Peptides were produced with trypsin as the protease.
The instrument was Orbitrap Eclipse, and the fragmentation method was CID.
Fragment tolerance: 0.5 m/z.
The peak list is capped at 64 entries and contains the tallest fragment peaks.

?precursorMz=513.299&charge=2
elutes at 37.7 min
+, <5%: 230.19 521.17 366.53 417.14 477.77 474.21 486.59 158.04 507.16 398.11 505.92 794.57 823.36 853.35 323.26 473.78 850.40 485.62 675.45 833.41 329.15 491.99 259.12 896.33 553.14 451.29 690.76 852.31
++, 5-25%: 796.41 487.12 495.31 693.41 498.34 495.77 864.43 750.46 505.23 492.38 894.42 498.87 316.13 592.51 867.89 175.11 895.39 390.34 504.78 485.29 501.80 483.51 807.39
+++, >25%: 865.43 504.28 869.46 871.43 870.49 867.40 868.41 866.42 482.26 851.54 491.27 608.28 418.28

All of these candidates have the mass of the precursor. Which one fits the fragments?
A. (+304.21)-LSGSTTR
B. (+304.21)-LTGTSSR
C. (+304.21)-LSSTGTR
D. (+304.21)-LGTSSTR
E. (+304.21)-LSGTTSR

(C)

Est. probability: 0.99
Interpreted peaks:
  158.04 y1-NH3
  175.11 y1
  259.12 y2-NH3
  316.13 y3-NH3
  390.34 a1
  418.28 b1
  504.28 parent-H2O^2
  521.17 y5
  592.51 b3
  608.28 y6
  675.45 b4-H2O
  693.41 b4
  750.46 b5
  833.41 b6-H2O
  851.54 b6